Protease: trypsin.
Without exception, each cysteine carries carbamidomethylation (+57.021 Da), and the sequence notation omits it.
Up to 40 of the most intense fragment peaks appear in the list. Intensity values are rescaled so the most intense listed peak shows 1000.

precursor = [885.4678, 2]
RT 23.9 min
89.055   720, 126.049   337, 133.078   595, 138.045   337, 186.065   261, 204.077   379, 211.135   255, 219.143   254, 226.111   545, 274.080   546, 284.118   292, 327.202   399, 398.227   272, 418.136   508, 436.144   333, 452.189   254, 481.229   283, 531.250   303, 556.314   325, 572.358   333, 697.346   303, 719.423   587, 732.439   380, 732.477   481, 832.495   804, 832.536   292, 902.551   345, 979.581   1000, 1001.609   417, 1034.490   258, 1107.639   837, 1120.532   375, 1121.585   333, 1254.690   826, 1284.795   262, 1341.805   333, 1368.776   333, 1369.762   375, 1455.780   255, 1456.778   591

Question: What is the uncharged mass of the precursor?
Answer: 1768.921 Da, i.e. (m/z − 1.00728) × 2.

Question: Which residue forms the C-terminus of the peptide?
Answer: Arginine (R)

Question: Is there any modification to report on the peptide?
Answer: Nope.

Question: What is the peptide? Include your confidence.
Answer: VNTSNFQFLFNLGLR
Confidence: 99%

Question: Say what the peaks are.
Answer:
- 979.581: y8
- 1107.639: y9
- 1254.690: y10
- 832.495: y7
- 719.423: y6
- 572.358: y5
- 1034.490: b9-17
- 1455.780: y12

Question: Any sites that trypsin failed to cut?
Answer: Zero.

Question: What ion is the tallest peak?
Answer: That peak, m/z 979.581, is y8: the last 8 residues (FLFNLGLR), charge 1+.

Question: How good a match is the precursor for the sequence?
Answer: Referenced to the computed m/z of 885.4703, the error is -2.8 ppm.